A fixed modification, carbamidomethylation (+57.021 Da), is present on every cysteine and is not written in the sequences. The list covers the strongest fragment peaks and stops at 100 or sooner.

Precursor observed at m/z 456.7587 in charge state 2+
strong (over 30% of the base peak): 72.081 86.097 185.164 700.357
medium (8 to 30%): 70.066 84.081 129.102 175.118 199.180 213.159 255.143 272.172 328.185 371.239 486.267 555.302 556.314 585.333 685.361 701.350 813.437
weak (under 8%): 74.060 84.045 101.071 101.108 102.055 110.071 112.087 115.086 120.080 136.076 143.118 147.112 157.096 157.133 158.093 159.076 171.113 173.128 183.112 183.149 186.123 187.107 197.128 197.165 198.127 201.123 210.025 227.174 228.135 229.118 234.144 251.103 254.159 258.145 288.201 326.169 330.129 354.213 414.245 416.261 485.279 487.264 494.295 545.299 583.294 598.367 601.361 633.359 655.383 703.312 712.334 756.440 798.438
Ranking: {"VLDVDVPR": "90%"}
Molecular formula: C40H69N11O13; Calculated mass: 911.5076 Da; Mass error: -5.2 ppm; Matched intensity: 69%; Backbone bonds with an ion: 7 of 7; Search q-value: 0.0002; Precursor neutral mass: 911.503 Da; Order taken from the database: none
Peak labels: 70.066 -> immonium P | 72.081 -> immonium V | 86.097 -> immonium L/I | 112.087 -> immonium R-17 | 158.093 -> y(1)-17 | 175.118 -> y(1) | 185.164 -> a(2) | 197.128 -> internal VP | 201.123 -> internal LD-28 | 213.159 -> b(2) | 229.118 -> internal LD | 254.159 -> y(2)-18 | 255.143 -> y(2)-17 | 272.172 -> y(2) | 328.185 -> b(3) | 330.129 -> internal DVD | 354.213 -> y(3)-17 | 371.239 -> y(3) | 486.267 -> y(4) | 585.333 -> y(5) | 700.357 -> y(6) | 813.437 -> y(7)

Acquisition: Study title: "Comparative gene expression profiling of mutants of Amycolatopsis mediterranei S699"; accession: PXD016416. Sample organism: Amycolatopsis mediterranei S699. Sample details: material: cells. Proteins were digested with trypsin. What were the spectra measured on? Q Exactive.